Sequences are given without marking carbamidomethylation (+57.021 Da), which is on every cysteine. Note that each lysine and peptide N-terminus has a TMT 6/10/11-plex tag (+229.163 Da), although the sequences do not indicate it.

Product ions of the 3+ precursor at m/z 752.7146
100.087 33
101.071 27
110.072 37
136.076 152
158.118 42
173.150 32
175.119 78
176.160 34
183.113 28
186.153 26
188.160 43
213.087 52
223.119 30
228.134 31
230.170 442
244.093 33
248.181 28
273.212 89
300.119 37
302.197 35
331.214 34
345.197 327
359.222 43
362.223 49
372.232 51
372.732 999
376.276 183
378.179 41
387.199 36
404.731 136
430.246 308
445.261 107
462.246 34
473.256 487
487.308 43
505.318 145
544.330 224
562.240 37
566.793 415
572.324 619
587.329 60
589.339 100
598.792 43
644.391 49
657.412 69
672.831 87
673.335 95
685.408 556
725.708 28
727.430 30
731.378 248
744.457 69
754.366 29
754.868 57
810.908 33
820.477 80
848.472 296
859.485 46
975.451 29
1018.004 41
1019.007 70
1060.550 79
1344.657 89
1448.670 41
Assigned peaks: y4-CH4SO++ 372.73 | b3 572.32 | b4 685.41 | b2 473.26 | tag ion 230.17 | y8-CH4SO++ 566.79 | b1 345.20 | y5-CH4SO++ 430.25 | b5 848.47 | precursor-CH4SO+++ 731.38 | a3 544.33 | y1 376.28 | imm Y 136.08 | y2 505.32 | y4++ 404.73 | a2 445.26 | y10-CH4SO 1344.66 | a5 820.48 | b7 1060.55 | a4 657.41 | y4-CH4SO 744.46 | internal PD 213.09 | y3-NH3 644.39 | y5-CH4SO 859.49 | y2-H2O 487.31 | y8++ 598.79 | b11 1448.67 | internal PDS 300.12 | y3++ 331.21 | y5++ 462.25 | internal QV 228.13 | imm Q 101.07
Ranking:
- DQVIYPDSADDM[+15.9949]REK [99%]
Modifications: oxidation on M12
Elemental formula: C90[13C]8H156N22[15N]2O34S
Calculated mass: 2255.1146 Da
Error: +3.3 ppm
Neutral mass: 2255.122 Da
Residues whose order the peaks leave open: P6-D7, S8-D10

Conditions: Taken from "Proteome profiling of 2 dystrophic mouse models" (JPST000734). Source organism: Mus musculus. Conditions of this sample: strain: C57BL/6 background; material: tibialis anterior muscle; health: mixed: healthy and Duchenne muscular dystrophy models; time: 80 weeks of age; multiplexed genotypes: wild type, mdx, mdx52 (3 mice each); fraction: IEF fraction 16. The proteins had been digested by trypsin. The mass spectrometer used was Q Exactive, with HCD as the fragmentation method.